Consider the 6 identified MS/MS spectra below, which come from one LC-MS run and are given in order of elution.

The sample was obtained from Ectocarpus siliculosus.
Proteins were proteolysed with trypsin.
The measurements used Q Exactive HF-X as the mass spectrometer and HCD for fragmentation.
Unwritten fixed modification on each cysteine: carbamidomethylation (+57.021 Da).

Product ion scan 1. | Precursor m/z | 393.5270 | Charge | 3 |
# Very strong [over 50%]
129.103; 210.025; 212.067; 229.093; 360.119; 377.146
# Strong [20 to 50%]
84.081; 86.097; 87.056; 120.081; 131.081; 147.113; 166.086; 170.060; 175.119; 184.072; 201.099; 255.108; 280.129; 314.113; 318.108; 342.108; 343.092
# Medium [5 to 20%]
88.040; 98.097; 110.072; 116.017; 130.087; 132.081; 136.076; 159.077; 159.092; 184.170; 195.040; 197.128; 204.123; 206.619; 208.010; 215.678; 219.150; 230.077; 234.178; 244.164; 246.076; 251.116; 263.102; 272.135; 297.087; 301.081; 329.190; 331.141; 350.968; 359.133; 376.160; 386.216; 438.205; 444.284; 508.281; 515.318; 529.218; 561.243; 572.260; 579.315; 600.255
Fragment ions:
147.113: y1+
508.281: y4+
579.315: y5+
272.135: b2+
529.218: b4+
600.255: b5+
129.103: y1-H2O+
130.087: y1-NH3+
444.284: y4-CH4SO+
515.318: y5-CH4SO+
255.108: b2-NH3+
88.040: a1+
572.260: a5+
84.081: immonium K-NH3
86.097: immonium L/I
Best candidate: DRPCAAM[Oxidation]TLK
Confidence in the match: 0.90
Explained intensity: 21%; Cleavages seen: 5 of 9; From protein: 60S ribosomal protein L28, putative (Esi_0168_0020, D8LGI5); Location: 69-78; Species: Ectocarpus siliculosus; Neutral mass: 1177.559 Da

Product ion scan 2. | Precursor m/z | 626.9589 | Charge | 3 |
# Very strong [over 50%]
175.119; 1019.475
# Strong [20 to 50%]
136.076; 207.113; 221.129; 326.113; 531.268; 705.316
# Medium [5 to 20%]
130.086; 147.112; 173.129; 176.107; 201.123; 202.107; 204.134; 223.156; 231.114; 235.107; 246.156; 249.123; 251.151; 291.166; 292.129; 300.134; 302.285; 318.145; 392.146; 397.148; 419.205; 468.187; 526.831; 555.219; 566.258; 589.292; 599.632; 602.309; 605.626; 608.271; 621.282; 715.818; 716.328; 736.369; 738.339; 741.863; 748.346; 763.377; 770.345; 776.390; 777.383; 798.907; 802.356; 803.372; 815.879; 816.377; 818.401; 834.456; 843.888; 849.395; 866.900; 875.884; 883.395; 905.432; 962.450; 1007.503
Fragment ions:
147.112: y1+
204.134: y2+
291.166: y3+
608.271: y6+
736.369: y7+
883.395: y8+
566.258: y10++
802.356: y14++
875.884: y15++
748.346: b6+
849.395: b7+
130.086: y1-NH3+
843.888: y15-CH4SO++
605.626: precursor-CH4SO+++
621.282: precursor-NH3+++
Best candidate: KFEDIDTFM[Oxidation]KGMESGK
Confidence in the match: 0.90
Explained intensity: 15%; Cleavages seen: 10 of 15; From protein: Uncharacterized protein (Esi_0003_0221, D7FW46); Location: 72-87; Species: Ectocarpus siliculosus; Neutral mass: 1877.855 Da

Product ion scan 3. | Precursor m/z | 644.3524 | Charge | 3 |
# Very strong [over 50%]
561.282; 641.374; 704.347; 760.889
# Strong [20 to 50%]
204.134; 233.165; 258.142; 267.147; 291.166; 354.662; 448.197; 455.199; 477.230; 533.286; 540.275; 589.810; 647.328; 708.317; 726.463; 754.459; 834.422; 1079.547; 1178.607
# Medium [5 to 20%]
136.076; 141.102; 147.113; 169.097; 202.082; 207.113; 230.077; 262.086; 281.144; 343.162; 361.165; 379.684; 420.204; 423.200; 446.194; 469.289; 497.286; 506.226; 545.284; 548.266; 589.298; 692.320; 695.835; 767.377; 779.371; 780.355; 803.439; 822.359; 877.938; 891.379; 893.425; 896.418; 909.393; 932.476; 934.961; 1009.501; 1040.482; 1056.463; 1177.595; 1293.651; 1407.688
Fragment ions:
147.113: y1+
767.377: y6+
896.418: y7+
1009.501: y8+
1177.595: y10+
589.298: y10++
641.374: b6+
754.459: b7+
726.463: a7+
Best candidate: RIGVTNIPAIEEVNMFK
Confidence in the match: 0.90
Explained intensity: 13%; Cleavages seen: 6 of 16; From protein: Nascent polypeptide-associated complex subunit beta (Esi_0063_0123, D7G5C4); Location: 47-63; Species: Ectocarpus siliculosus; Neutral mass: 1930.035 Da
Probably mixed in: RGM[Oxidation]SIM[Oxidation]NSFINDVFERVAGESGK, charge 4, m/z 644.81; its peaks: y2+ 204.134, y3+ 291.166, b3+ 361.165, b4+ 448.197, y5+ 477.230, y6+ 548.266, b5+ 561.282, b6+ 708.317, y8+ 803.439, b7+ 822.359, b8+ 909.393, y9+ 932.476, b9+ 1056.463, y10+ 1079.547, y12+ 1293.651, y13+ 1407.688

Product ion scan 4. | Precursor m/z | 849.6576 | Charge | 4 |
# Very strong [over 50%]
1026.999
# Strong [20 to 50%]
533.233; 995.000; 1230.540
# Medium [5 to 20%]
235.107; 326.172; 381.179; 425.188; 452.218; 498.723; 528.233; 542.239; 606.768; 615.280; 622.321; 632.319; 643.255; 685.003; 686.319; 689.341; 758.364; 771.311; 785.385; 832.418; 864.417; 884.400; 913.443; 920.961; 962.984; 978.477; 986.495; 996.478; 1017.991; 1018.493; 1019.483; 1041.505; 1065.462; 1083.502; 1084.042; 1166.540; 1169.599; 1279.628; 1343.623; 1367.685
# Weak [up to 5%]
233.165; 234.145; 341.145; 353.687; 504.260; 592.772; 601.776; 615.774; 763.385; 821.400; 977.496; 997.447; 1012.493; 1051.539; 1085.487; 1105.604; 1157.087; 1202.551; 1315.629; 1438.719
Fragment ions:
234.145: y2+
381.179: y3+
452.218: y4+
615.280: y5+
686.319: y6+
785.385: y7+
913.443: y8+
1041.505: y9+
1169.599: y10+
763.385: y13++
864.417: y15++
920.961: y16++
978.477: y17++
1026.999: y18++
685.003: y18+++
504.260: b4+
632.319: b5+
689.341: b6+
425.188: b7++
498.723: b8++
542.239: b9++
1230.540: b10+
615.774: b10++
1343.623: b11+
622.321: y6-CH4SO+
1105.604: y10-CH4SO+
832.418: y15-CH4SO++
995.000: y18-CH4SO++
1017.991: y18-H2O++
1018.493: y18-NH3++
1065.462: b9-H2O+
533.233: b9-H2O++
1166.540: b10-CH4SO+
606.768: b10-H2O++
1279.628: b11-CH4SO+
1202.551: a10+
1315.629: a11+
235.107: FS internal
326.172: LPD internal
528.233: PDLSD internal
643.255: PDLSDD internal
Best candidate: M[Oxidation]RVTQGCFSFLPDLSDDQIKQQVAYAM[Oxidation]SK
Confidence in the match: 0.98
Explained intensity: 76%; Cleavages seen: 21 of 28; From protein: Multifunctional fusion protein (rbcS, D1J7D7); Location: 1-29; Species: Ectocarpus siliculosus; Neutral mass: 3394.601 Da

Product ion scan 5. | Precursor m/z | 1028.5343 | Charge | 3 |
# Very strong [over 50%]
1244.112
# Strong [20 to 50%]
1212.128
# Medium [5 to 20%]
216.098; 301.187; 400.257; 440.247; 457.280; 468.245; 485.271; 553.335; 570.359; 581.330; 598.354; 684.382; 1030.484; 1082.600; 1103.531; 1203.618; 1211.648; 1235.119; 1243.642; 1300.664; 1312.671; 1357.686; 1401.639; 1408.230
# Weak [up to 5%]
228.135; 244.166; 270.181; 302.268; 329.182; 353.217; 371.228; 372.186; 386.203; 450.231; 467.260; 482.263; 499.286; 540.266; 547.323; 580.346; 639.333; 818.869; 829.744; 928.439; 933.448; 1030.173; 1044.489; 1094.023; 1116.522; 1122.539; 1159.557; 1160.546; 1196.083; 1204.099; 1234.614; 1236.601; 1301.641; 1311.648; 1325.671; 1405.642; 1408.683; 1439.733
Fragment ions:
244.166: y2+
301.187: y3+
400.257: y4+
547.323: y5+
684.382: y6+
1082.600: y10+
1311.648: y12+
270.181: b3+
371.228: b4+
485.271: b5+
598.354: b6+
1094.023: y19-H2O++
1234.614: y22-H2O++
1235.119: y22-NH3++
353.217: b4-H2O+
467.260: b5-H2O+
468.245: b5-NH3+
580.346: b6-H2O+
581.330: b6-NH3+
570.359: a6+
329.182: TNI internal
372.186: GVTN internal
540.266: PAIEE internal
639.333: PAIEEV internal
Best candidate: IGVTNIPAIEEVNM[Oxidation]FKNDGEVIHFVGPK
Confidence in the match: 0.90
Explained intensity: 30%; Cleavages seen: 11 of 27; From protein: Nascent polypeptide-associated complex subunit beta (Esi_0063_0123, D7G5C4); Location: 48-75; Species: Ectocarpus siliculosus; Neutral mass: 3082.581 Da

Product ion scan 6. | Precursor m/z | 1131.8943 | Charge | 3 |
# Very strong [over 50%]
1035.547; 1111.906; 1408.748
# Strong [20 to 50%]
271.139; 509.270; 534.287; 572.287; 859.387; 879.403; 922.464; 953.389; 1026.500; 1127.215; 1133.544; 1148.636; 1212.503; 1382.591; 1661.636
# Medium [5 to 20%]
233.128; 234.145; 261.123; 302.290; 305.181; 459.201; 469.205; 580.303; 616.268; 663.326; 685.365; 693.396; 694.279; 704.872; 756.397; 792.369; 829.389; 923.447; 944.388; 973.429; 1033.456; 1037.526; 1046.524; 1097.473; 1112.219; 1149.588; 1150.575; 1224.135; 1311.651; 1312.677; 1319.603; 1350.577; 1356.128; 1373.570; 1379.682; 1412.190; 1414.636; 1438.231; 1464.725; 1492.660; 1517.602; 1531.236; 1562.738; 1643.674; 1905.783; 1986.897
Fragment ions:
509.270: y5+
580.303: y6+
693.396: y7+
922.464: y9+
1035.547: y10+
1148.636: y11+
1408.748: y13+
704.872: y13++
271.139: b3+
459.201: b5+
572.287: b6+
685.365: b7+
756.397: b8+
1033.456: b10-NH3+
Best candidate: AAQMGILAM[Oxidation]M[Oxidation]VHEQLSNQPYIINDLAGAAYK
Confidence in the match: 0.90
Explained intensity: 31%; Cleavages seen: 12 of 30; From protein: Light harvesting complex protein (LHCP6, D7FNP8); Location: 147-177; Species: Ectocarpus siliculosus; Neutral mass: 3392.661 Da